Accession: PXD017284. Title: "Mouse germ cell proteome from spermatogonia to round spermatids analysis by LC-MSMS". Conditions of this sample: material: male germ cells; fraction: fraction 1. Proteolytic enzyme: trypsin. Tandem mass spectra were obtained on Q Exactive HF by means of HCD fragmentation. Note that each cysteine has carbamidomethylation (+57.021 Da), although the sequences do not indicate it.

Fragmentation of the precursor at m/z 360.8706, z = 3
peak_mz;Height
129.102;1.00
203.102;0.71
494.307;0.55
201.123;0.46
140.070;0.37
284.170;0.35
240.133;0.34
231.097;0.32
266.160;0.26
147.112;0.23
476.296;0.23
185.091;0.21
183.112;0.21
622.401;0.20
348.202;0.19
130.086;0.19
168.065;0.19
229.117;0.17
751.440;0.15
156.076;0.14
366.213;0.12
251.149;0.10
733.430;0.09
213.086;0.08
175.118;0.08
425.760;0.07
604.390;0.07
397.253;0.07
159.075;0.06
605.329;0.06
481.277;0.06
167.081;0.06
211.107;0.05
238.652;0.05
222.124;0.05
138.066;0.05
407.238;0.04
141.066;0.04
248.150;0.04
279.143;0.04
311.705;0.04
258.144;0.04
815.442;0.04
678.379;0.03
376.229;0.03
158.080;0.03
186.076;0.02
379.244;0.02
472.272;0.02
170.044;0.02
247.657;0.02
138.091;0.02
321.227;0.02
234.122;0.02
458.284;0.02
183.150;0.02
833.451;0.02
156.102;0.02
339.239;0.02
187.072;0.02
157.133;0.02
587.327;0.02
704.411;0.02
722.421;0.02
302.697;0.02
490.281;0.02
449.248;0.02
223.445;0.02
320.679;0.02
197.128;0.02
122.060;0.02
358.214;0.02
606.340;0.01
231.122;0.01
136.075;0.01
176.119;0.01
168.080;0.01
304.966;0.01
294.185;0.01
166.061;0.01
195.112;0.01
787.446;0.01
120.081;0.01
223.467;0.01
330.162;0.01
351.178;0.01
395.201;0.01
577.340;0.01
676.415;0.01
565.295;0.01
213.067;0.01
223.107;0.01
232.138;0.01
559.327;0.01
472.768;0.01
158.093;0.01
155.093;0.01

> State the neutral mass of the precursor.
A neutral mass of 1079.590 Da follows from (m/z − 1.00728) × 3.

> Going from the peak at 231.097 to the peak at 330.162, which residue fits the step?
The residue matching the gap of 99.065 is valine (V), residue mass 99.068.

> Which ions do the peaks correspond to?
147.112 (y1 +K) | 284.170 (y2 +H) | 397.253 (y3 +L) | 494.307 (y4 +P) | 247.657 (y4^2) | 622.401 (y5 +K) | 311.705 (y5^2) | 751.440 (y6 +E) | 376.229 (y6^2) | 425.760 (y7^2 +V) | 490.281 (y8^2 +E) | 231.097 (b2 +TE) | 330.162 (b3 +V) | 129.102 (y1-H2O) | 130.086 (y1-NH3) | 266.160 (y2-H2O) | 379.244 (y3-H2O) | 476.296 (y4-H2O) | 733.430 (y6-H2O) | 481.277 (y8-H2O^2) | 213.086 (b2-H2O) | 203.102 (a2) | 339.239 (internal KPL) | 348.202 (internal PLH)

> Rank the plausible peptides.
TEVEKPLHK, 0.99

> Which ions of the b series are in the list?
b2 and b3.

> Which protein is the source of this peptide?
Decapping nuclease (Dxo, G3UX82), residues 13 to 21.

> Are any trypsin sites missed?
No.